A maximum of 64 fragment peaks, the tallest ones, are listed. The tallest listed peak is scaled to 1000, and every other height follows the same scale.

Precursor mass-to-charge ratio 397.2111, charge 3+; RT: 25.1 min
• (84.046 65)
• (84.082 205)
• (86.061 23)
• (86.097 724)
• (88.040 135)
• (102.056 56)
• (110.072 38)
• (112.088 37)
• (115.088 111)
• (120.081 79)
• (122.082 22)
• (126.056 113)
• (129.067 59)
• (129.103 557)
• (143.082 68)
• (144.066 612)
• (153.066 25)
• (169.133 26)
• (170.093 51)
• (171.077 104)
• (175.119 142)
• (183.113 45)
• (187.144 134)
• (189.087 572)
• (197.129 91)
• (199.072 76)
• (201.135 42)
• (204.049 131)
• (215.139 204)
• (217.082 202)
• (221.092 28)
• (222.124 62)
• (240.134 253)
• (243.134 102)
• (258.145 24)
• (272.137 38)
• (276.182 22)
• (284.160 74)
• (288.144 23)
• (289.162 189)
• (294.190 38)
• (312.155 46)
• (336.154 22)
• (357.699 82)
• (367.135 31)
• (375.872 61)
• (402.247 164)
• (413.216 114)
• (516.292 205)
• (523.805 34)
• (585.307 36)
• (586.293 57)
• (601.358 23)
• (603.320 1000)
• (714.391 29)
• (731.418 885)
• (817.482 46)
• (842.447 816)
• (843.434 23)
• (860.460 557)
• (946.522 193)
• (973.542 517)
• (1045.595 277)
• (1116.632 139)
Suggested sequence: DTIEKSNLNR
Assignment confidence: secure, 99%
Runners-up: none
Formula: C48H84N16O19 | Calculated mass: 1188.6099 Da | Error: +1.3 ppm | Intensity explained: 70% | Bond coverage: 8 of 9 | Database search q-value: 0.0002 | From protein: Ubiquitin-like modifier-activating enzyme 1 (UBA1, P22314) | Protein positions: 506-515 | Taxon: Homo sapiens
Peak labels: 603.320 [y(5)]; 731.418 [y(6)]; 842.447 [y(7)-H2O]; 86.097 [Imm-L/I]; 189.087 [a(2)]; 860.460 [y(7)]; 973.542 [y(8)]; 240.134 [int. EK-H2O]; 516.292 [y(4)]; 84.082 [Imm-K-NH3]; 215.139 [int. TI]; 217.082 [b(2)]; 289.162 [y(2)]; 402.247 [y(3)]; 175.119 [y(1)]; 88.040 [a(1)]; 187.144 [int. TI-CO]; 243.134 [int. IE]; 197.129 [int. TI-H2O]; 357.699 [y(6)-NH3²⁺]; 199.072 [b(2)-H2O]; 84.046 [Imm-E-H2O]; 586.293 [y(5)-NH3]; 102.056 [Imm-E]; 312.155 [b(3)-H2O]; 272.137 [y(2)-NH3]; 112.088 [Imm-R-NH3]; 585.307 [y(5)-H2O]; 714.391 [y(6)-NH3]; 258.145 [int. EK]; 843.434 [y(7)-NH3]

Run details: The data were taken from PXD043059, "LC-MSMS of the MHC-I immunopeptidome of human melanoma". Source species: Homo sapiens. Recorded for this sample: extract: MHC class I immunoprecipitated peptides. Undigested sample; no protease applied. Spectra were acquired on orbitrap.